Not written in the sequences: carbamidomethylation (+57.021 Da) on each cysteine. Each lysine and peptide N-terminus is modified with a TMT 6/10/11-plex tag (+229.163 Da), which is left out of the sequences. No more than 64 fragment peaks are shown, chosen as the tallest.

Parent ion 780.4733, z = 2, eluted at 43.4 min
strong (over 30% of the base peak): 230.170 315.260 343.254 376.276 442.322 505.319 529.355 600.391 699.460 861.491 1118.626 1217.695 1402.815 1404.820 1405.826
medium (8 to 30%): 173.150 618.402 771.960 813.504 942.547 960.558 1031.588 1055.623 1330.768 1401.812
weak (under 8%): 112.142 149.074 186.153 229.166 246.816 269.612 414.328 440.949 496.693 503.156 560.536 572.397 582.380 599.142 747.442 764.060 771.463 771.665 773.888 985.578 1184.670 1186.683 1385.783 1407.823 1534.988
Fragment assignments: cleaved tag 230.170, b1 343.254, y1 376.276, b2 442.322, y8 1118.626, b4 600.391, b5 699.460, y5 861.491, a1 315.260, y9 1217.695, b3 529.355, y2 505.319, y3 618.402, b7 942.547, y6 960.558, y7 1031.588, precursor-NH3^2 771.960, b8 1055.623, b6 813.504, b9 1184.670, a2 414.328, a4 572.397, y4 747.442, b4-H2O 582.380, precursor-H2O^2 771.463
Peptide call: LVSAVNEIEK
Probability: 99%
PTMs: only the fixed ones
Theoretical neutral mass: 1558.9336 Da
Error: -1.0 ppm
Bonds covered: 9 of 9

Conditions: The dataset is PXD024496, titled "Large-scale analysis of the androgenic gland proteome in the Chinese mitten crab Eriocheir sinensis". The biological source of the sample is Eriocheir sinensis. Recorded for this sample: material: androgenic gland. Digestion protease: trypsin. Setup: Q Exactive HF, HCD.